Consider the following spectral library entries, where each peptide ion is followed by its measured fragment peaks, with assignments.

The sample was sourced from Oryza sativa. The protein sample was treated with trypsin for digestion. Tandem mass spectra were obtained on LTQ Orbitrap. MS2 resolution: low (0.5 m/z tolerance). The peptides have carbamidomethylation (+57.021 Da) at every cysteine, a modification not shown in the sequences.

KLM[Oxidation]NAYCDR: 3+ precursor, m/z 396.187
136.1(7) immonium Y
244.0(6)
252.2(6) b4^2
254.3(7)
273.7(7)
287.5(20)
290.4(8)
307.2(11) y4^2
314.6(6)
315.4(5)
317.3(7)
323.2(10)
324.2(7)
326.5(5)
339.5(6)
342.5(6)
346.7(10)
350.6(10)
351.6(13)
354.5(7)
355.2(19)
355.9(8)
359.3(20)
360.4(37) b6-18^2
365.0(11)
365.7(12)
366.4(17)
367.5(5)
368.4(12)
369.1(30) b6^2
370.1(8)
371.4(15)
372.1(9)
373.9(11)
374.9(5)
375.6(6)
376.5(7)
377.4(18)
378.4(25)
379.5(6)
380.9(13)
381.9(8)
383.2(7)
384.4(26)
386.6(45)
387.5(100)
389.6(27)
423.1(7)
440.5(6)
441.3(8)
450.2(54) y3
469.4(5)
479.2(7)
479.9(13)
482.4(6)
492.1(5)
496.5(5)
502.6(6)
503.3(13) b4
519.2(15)
535.3(5)
574.3(32) b5
613.3(29) y4
645.2(11)
Confidence in the match: very likely, 95%

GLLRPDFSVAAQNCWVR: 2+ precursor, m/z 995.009
440.4(7) b4
554.3(3)
580.4(3)
620.5(3) y4
635.6(3)
652.4(89) b6
653.4(17) b6 iso1
711.8(3)
734.4(4) y5
799.5(6) b7
806.7(9)
833.7(8)
834.3(3)
845.1(9)
853.5(5) y14^2
862.5(3) y6
868.9(4)
882.1(4)
886.7(3) b8
888.1(20)
911.5(9)
933.5(7) y7
938.1(3)
940.5(4)
950.0(8)
951.0(4)
957.6(5)
965.0(3)
965.9(3)
968.3(3)
974.3(3)
977.2(3)
977.8(34)
980.4(6)
986.5(12)
1056.7(6) b10
1103.6(5) y9
1111.0(4)
1111.7(4)
1127.7(6) b11
1190.4(8)
1191.6(3)
1200.3(3)
1209.0(8)
1209.7(10)
1255.7(4) b12
1256.9(4)
1319.5(3)
1320.6(9) y11-17
1321.8(5) y11-17 iso1
1331.4(10)
1337.7(100) y11
1338.7(37) y11 iso1
1339.8(3)
1369.8(3) b13
1435.6(3) y12-17
1530.6(3)
1549.7(31) y13
1550.8(14) y13 iso1
1715.8(3) b15
1786.8(3)
1787.9(4)
1814.9(8) b16
1815.9(7) b16 iso1
Confidence in the match: near certain, 99%

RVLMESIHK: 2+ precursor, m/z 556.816
248.1(2)
266.2(9) y2-18
284.3(4) y2
331.5(1)
369.3(2)
395.7(1)
406.6(2)
418.0(1)
426.3(2)
426.9(1)
452.2(1)
453.1(1)
461.9(2)
466.2(2) y4-18
469.7(7)
470.5(1)
474.8(2)
483.8(23) b8^2
484.4(8) y4
485.4(2) y4 iso1
492.9(35)
494.3(2)
500.2(2) b4
506.1(1)
517.7(2)
520.2(2)
523.7(2)
525.4(1)
529.9(2)
538.1(4)
539.1(12)
540.3(2)
544.5(6)
547.0(10)
548.0(100) prec-18^2
548.9(2)
595.2(1)
618.2(2)
629.4(14) b5
630.4(2) b5 iso1
638.4(3)
649.1(2)
659.2(2)
660.2(1)
698.4(4) b6-18
704.8(1)
705.7(2)
706.4(1)
716.5(9) b6
749.6(1)
752.3(1)
799.6(4)
801.1(1)
801.7(9)
811.5(3) b7-18
812.5(2)
829.4(69) b7
830.5(8) b7 iso1
884.4(2)
885.4(1)
948.5(1)
966.5(25) b8
967.4(2) b8 iso1
984.7(5)
Confidence in the match: near certain, 99%